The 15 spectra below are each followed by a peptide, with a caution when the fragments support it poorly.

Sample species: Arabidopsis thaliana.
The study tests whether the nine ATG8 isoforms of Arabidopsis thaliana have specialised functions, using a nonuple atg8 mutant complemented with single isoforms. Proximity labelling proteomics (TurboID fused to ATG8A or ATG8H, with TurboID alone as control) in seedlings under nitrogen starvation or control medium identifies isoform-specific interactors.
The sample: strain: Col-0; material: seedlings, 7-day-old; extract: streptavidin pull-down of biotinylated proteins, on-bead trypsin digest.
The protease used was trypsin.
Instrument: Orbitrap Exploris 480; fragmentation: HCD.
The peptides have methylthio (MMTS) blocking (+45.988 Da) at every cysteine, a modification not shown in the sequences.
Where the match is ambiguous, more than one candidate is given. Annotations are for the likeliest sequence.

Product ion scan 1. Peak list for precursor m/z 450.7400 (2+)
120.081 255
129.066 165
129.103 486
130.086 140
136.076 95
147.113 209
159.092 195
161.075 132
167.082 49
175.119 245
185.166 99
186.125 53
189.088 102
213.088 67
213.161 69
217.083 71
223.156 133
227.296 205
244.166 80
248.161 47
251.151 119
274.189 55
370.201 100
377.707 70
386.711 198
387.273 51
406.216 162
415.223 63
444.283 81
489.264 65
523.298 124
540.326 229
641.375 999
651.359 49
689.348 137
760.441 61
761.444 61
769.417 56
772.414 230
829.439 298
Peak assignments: y1 +R 175.119 | y2 +V 274.189 | y3 +I 387.273 | y4 +H[Oxidation] 540.326 | y5 +T 641.375 | y6 +M 772.414 | y6++ 386.711 | y7 +G 829.439 | y7++ 415.223 | b2 +AG 129.066 | y4-NH3 523.298 | y6-H2O++ 377.707 | y7-H2O++ 406.216 | int IV-CO 185.166 | int IV 213.161
Peptide: AGMTH[Oxidation]IVR 90%
Elemental formula: C37H65N13O11S
Precursor mass error: +0.8 ppm
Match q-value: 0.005

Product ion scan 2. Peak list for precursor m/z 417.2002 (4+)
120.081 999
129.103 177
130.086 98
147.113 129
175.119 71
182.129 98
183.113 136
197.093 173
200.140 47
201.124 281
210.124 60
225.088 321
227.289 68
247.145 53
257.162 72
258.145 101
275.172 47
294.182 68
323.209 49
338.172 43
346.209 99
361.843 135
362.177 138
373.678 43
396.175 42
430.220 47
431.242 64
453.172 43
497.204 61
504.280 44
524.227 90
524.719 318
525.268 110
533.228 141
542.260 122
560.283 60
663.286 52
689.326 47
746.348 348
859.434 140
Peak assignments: y1 +K 147.113 | y2 +Q 275.172 | y3 +A 346.209 | y5 +SA 504.280 | y12++ 663.286 | y1-H2O 129.103 | y1-NH3 130.086 | y2-H2O 257.162 | y2-NH3 258.145 | y9-NH3++ 497.204 | b2-H2O 210.124 | b3-H2O 323.209 | b5-H2O 525.268 | a2 200.140
Peptide: QVLSDLQENPSAAQK, carrying a calcium ion in place of two protons (+37.947 Da) at an undetermined site 40%; none of these 60%

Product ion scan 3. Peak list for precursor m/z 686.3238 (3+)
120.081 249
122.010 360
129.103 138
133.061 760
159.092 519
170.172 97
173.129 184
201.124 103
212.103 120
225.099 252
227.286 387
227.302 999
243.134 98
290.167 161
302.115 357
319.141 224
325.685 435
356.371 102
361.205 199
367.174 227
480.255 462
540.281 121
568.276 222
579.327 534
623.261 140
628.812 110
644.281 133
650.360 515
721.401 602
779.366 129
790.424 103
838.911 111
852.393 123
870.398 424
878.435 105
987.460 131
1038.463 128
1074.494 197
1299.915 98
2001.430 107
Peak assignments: y1 +N 133.061 | y2 +W 319.141 | y5 +HST 644.281 | y8 +TIE 987.460 | y9 +S 1074.494 | b2 +HS 225.099 | b4 +AA 367.174 | b5 +L 480.255 | b6 +V 579.327 | b6++ 290.167 | b7 +A 650.360 | b7++ 325.685 | b8 +A 721.401 | b8++ 361.205 | b9 +C 870.398 | y2-NH3 302.115 | b9-H2O 852.393 | int IS-CO 173.129 | int IS 201.124 | int IE 243.134 | imm(W) 159.092
Peptide: HSAALVAACISTIEHSTWN 99%
Elemental formula: C88H137N25O28S2
Precursor mass error: -0.5 ppm
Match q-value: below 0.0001

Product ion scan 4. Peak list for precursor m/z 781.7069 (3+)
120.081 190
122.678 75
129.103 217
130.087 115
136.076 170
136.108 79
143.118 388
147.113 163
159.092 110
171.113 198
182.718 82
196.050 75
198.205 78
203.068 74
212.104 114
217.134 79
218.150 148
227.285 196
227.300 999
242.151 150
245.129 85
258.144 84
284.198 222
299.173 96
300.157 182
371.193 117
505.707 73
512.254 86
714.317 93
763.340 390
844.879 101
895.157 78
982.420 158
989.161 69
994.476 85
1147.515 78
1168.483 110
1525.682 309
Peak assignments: y1 +K 147.113 | y2 +A 218.150 | y4 +YM 512.254 | y6 +SD 714.317 | y8 +HM 982.420 | y10 +AD 1168.483 | y13 +PFL 1525.682 | y13++ 763.340 | y14++ +Y 844.879 | b2 +GL 171.113 | b3 +I 284.198 | y1-H2O 129.103 | y1-NH3 130.087 | a2 143.118 | int SD 203.068 | int PF-CO 217.134 | int IAG 242.151 | int PF 245.129 | int GIE 300.157 | int AGIE 371.193 | imm(F) 120.081 | imm(Y) 136.076
Peptide: GLIAGIEYPFLADHMSDYMAK with an M+1 precursor 90%
Elemental formula: C107H160N24O31S2
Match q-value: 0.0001

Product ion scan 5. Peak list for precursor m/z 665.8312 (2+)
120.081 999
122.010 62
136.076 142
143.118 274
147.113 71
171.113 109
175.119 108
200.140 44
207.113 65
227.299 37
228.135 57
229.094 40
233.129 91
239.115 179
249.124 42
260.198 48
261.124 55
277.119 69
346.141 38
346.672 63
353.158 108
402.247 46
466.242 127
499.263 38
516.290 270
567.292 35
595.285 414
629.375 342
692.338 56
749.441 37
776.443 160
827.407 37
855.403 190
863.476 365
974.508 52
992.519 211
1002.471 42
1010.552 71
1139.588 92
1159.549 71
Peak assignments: nothing assigned
Peptide: unknown

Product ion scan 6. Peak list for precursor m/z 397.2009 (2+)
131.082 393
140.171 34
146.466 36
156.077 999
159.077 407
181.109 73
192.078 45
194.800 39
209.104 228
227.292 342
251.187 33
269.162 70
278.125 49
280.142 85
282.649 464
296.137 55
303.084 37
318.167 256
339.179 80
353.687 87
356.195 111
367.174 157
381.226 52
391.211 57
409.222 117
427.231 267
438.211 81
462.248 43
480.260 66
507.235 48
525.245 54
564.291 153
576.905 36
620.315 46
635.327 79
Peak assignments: y1 +H 156.077 | y2 +L 269.162 | y3 +S 356.195 | y4 +A 427.231 | y5 +H 564.291 | y5++ 282.649 | y6 +A 635.327 | y6++ 318.167 | y7++ +A 353.687 | b2 +SA 159.077 | b4 +AH 367.174 | b5 +A 438.211 | b6 +S 525.245 | y4-H2O 409.222 | b6-H2O 507.235 | b7-H2O 620.315 | a2 131.082 | a4 339.179 | int AH-CO 181.109 | int AH 209.104 | int HAS-H2O 278.125 | int AAH 280.142 | int HAS 296.137
Peptide: SAAHASLH 99%
Elemental formula: C33H52N12O11
Precursor mass error: -0.8 ppm
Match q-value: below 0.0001

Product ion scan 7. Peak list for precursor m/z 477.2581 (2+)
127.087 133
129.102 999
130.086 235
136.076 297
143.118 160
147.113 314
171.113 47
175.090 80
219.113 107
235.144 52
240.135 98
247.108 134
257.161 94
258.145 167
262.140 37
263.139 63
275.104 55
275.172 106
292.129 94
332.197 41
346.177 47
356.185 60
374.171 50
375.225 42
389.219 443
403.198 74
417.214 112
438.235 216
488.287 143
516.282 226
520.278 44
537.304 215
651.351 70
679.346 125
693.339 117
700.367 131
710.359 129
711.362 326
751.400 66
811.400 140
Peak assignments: y1 +K 147.113 | y2 +Q 275.172 | y3 +Y 438.235 | y4 +V 537.304 | y5 +Y 700.367 | b4 417.214 | b5 +V 516.282 | b6 +Y 679.346 | y1-H2O 129.102 | y1-NH3 130.086 | y2-H2O 257.161 | y2-NH3 258.145 | y4-NH3 520.278 | a4 389.219 | a5 488.287 | a6 651.351 | imm(Y) 136.076
Peptide: PVGYVYQK 99%
Elemental formula: C46H68N10O12
Precursor mass error: -0.2 ppm
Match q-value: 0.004

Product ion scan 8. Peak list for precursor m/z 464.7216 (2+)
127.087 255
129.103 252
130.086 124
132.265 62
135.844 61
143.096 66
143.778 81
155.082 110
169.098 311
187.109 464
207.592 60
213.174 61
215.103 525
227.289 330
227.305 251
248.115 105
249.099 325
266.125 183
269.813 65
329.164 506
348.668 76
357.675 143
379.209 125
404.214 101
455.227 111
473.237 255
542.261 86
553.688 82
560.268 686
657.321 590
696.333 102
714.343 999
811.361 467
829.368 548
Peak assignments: y4 404.214 | y5 +S[Dehydrated] 473.237 | y6 +S 560.268 | y7 +P 657.321 | y7++ 329.164 | y8 +G 714.343 | y8++ 357.675 | y9 +D 829.368 | b2 +VD 215.103 | y1-H2O 129.103 | y1-NH3 130.086 | y5-H2O 455.227 | y6-H2O 542.261 | y8-H2O 696.333 | y8-H2O++ 348.668 | y9-H2O 811.361 | a2 187.109 | int GP-CO 127.087 | int GP 155.082
Peptide: VDGPSS[Dehydrated]AEGK 80%; VDGPSSAE[Dehydrated]GK 10%; none of these 10%

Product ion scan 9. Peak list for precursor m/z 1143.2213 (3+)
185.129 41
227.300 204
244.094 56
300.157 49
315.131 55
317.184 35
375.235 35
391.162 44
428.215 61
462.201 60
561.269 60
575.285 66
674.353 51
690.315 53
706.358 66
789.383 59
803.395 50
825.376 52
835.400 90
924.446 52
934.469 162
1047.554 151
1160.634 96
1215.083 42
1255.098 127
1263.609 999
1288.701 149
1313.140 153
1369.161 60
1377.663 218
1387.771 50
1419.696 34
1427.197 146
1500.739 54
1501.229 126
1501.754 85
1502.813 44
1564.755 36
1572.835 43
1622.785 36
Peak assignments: nothing assigned
Peptide: none found

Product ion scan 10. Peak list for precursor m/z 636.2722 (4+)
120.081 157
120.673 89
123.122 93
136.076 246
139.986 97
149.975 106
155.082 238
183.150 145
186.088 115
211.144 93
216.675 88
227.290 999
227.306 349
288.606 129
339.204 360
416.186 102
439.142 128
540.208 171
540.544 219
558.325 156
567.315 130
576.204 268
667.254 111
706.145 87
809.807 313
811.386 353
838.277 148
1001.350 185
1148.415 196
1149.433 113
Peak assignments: y3 +CDR 439.142 | y4 +H 576.204 | y4++ 288.606 | y6 +CL 838.277 | y7 +Y 1001.350 | y8 +F 1148.415 | y10++ +GQ 667.254 | y13++ +PGM 809.807 | y13+++ 540.208 | b2 +PL 211.144 | b3 +Q 339.204 | b5 +LD 567.315 | b7 +ED 811.386 | a2 183.150 | int PG 155.082 | int GQ 186.088 | imm(F) 120.081 | imm(Y) 136.076 | y13+++ isotope 540.544
Peptide: PLQLDEDLPGMGQFYCLHCDR 99%
Elemental formula: C108H164N28O33S5
Precursor mass error: -0.9 ppm
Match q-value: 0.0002

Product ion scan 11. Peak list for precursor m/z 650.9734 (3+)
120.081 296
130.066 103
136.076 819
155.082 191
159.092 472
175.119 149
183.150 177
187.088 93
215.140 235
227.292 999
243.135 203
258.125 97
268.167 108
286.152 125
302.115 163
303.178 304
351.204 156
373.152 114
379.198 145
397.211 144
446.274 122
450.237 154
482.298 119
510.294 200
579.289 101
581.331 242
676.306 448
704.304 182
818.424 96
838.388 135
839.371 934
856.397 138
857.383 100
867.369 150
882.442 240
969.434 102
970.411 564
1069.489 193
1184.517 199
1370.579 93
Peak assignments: y1 +R 175.119 | y2 +Q 303.178 | y4 +FE 579.289 | y5 +N[Ammonia-loss] 676.306 | y6 +Y 839.371 | y7 +M 970.411 | y8 +V 1069.489 | y9 +D 1184.517 | y10 +W 1370.579 | b2 +LE 243.135 | b4 +GP 397.211 | b5 +I 510.294 | b6 +A 581.331 | b8 +WD 882.442 | y2-NH3 286.152 | b4-H2O 379.198 | a2 215.140 | a5 482.298 | int GP 155.082 | int AW 258.125 | int GPI 268.167 | int WD 302.115 | int AWD 373.152 | imm(F) 120.081 | imm(Y) 136.076 | imm(W) 159.092
Peptide: LEGPIAWDVMYN[Ammonia-loss]FEQR 75%; none of these 25%

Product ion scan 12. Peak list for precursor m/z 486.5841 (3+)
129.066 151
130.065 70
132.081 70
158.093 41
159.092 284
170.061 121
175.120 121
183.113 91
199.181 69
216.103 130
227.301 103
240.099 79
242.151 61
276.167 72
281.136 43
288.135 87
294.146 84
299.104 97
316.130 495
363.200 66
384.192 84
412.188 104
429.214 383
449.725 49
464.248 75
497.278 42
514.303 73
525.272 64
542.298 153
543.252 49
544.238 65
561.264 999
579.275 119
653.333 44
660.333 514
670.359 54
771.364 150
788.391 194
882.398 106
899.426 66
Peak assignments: y1 +R 175.120 | y2 +T 276.167 | y3 +S 363.200 | y4 +T 464.248 | y5 +D[Dehydrated] 561.264 | y5++ 281.136 | y6 +V 660.333 | y7 +Q 788.391 | b2 +WE 316.130 | b3 +L 429.214 | b4 +L 542.298 | b5 +Q 670.359 | y1-NH3 158.093 | y5-H2O 543.252 | y5-NH3 544.238 | y7-NH3 771.364 | y8-NH3 899.426 | y8-H2O++ 449.725 | b5-NH3 653.333 | a2 288.135 | a4 514.303 | int LQ 242.151 | imm(W) 159.092
Peptide: WELLQQVD[Dehydrated]TSTR 85%; none of these 15%
Elemental formula: C64H100N18O21
Precursor mass error: -0.4 ppm
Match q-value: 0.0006

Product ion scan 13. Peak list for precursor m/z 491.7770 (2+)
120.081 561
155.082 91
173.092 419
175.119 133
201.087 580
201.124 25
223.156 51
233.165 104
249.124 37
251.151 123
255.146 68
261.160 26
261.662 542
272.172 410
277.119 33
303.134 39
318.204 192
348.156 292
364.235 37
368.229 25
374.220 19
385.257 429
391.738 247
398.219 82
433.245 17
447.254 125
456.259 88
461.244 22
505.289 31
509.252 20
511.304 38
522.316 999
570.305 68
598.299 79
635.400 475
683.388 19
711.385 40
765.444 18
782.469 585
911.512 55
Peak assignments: y1 +R 175.119 | y2 +P 272.172 | y3 +L 385.257 | y4 +H 522.316 | y4++ 261.662 | y5 +L 635.400 | y5++ 318.204 | y6 +F 782.469 | y6++ 391.738 | y7 +E 911.512 | y7++ 456.259 | b2 +AE 201.087 | b3 +F 348.156 | b4 +L 461.244 | b5 +H 598.299 | b6 +L 711.385 | y2-NH3 255.146 | y3-NH3 368.229 | y4-NH3 505.289 | y6-NH3 765.444 | y7-H2O++ 447.254 | a2 173.092 | a4 433.245 | a5 570.305 | a6 683.388 | int LH-CO 223.156 | int FL-CO 233.165 | int EF-CO 249.124 | int LH 251.151 | int FL 261.160 | int EF 277.119 | int LHL 364.235 | int FLH 398.219 | int FLHL 511.304 | imm(F) 120.081
Peptide: AEFLHLPR 99%
Elemental formula: C46H71N13O11
Precursor mass error: -0.2 ppm
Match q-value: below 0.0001

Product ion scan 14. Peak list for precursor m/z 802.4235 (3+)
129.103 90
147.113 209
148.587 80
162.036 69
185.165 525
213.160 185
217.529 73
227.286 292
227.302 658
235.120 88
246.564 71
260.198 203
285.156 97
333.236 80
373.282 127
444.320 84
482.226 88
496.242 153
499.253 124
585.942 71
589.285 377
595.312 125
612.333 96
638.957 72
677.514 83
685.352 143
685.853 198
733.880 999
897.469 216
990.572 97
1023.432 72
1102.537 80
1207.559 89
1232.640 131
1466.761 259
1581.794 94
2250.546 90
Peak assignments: y1 +K 147.113 | y2 +L 260.198 | y3 +L 373.282 | y4 +A 444.320 | y11 1232.640 | y12++ +H 685.352 | y13 +P 1466.761 | y13++ 733.880 | y14 +D 1581.794 | y16++ +LV 897.469 | b2 +VL 213.160 | b5 +DNG 499.253 | b6 +L 612.333 | y1-H2O 129.103 | b5-NH3 482.226 | b6-NH3 595.312 | a2 185.165 | int PH 235.120 | int NGL 285.156 | y12++ isotope 685.853
Peptide: VLDNGLLVDPHDQQ[Deamidated]SISEALLK 50%; VLDNGLLVDPHDQ[Deamidated]QSISEALLK 45%

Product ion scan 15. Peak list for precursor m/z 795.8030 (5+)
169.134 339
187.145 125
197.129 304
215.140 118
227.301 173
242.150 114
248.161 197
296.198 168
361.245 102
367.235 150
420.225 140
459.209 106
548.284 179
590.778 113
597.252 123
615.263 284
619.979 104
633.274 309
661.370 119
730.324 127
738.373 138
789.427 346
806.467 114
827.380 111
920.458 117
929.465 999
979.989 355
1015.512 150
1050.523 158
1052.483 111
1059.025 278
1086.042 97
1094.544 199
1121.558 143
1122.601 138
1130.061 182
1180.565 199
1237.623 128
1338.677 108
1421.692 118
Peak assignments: y2 +TK 248.161 | y3 +I 361.245 | y8 806.467 | y12 1122.601 | y13 +N[Deamidated] 1237.623 | y14 +T 1338.677 | y15++ +H 738.373 | y19++ 929.465 | y19+++ 619.979 | y20++ +T 979.989 | y21++ +A 1015.512 | y22++ +S 1059.025 | y23++ +A 1094.544 | y24++ +A 1130.061 | b2 +LT 215.140 | b4 +DE 459.209 | b6 +SS 633.274 | b7 +P 730.324 | b8 +P 827.380 | b10 +PQ 1052.483 | b13 +QIQ 1421.692 | y19-H2O++ 920.458 | y24-NH3++ 1121.558 | b2-H2O 197.129 | b6-H2O 615.263 | a2 187.145 | int QI 242.150 | int PVV 296.198 | int PVVA 367.235 | int PPPQ 420.225 | int PPPQQ 548.284 | int PPPQQI 661.370
Peptide: LTDESSPPPQQIQPVVAASATPEGVHTN[Deamidated]GSATSSSLAITK 98%
Elemental formula: C169H276N46O64
Precursor mass error: +0.7 ppm
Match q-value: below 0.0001